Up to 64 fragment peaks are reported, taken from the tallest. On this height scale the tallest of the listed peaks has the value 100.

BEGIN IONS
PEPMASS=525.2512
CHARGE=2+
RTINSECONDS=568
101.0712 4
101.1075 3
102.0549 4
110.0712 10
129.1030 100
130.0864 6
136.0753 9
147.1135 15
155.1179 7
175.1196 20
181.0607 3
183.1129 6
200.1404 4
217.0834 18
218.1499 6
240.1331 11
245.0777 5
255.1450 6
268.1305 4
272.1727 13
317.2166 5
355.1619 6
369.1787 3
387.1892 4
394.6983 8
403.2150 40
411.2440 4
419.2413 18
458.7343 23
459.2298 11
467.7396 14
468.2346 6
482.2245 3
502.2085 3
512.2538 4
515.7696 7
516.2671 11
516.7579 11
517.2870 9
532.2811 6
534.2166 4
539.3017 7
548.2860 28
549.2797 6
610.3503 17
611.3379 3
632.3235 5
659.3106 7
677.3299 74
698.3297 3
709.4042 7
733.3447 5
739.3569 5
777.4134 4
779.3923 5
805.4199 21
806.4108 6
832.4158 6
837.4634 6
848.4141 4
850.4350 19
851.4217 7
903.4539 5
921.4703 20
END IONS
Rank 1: DEKEEFPR, almost certain
Error: +5.1 ppm
Backbone bonds with an ion: 7 of 7
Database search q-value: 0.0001
Protein match: Acyl-CoA dehydrogenase (DEACI_1119, A0A8S0XAY4)
Order not shown by the fragments: none
Peak identities: 175.1196 (y1); 272.1727 (y2); 419.2413 (y3); 548.2860 (y4); 677.3299 (y5); 805.4199 (y6); 403.2150 (y6++); 467.7396 (y7++); 245.0777 (b2); 255.1450 (y2-NH3); 659.3106 (y5-H2O); 394.6983 (y6-NH3++); 458.7343 (y7-H2O++); 355.1619 (b3-H2O); 217.0834 (a2); 369.1787 (internal EKE-H2O); 387.1892 (internal EKE); 101.1075 (immonium K); 102.0549 (immonium E)
Likely interfering peptide: KAAFDAEVAK/2 at m/z 525.29, with 147.1135 (y1); 200.1404 (b2); 218.1499 (y2); 317.2166 (y3); 632.3235 (y6); 779.3923 (y7); 850.4350 (y8); 903.4539 (b9); 921.4703 (y9)

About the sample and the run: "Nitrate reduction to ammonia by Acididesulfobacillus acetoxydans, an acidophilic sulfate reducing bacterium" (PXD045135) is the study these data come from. Biological source: Acididesulfobacillus acetoxydans. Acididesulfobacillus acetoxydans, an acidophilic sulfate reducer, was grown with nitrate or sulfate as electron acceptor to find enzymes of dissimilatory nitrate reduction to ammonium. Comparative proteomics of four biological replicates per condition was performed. Recorded for this sample: strain: DSM 29876; material: cells; medium: anoxic basal medium with glycerol and yeast extract; time: mid-exponential phase; treatment: nitrate as electron acceptor (20 mM nitrate). The peptides result from digestion with trypsin. Mass spectrometer: Orbitrap Exploris 480. Fragmentation method: HCD.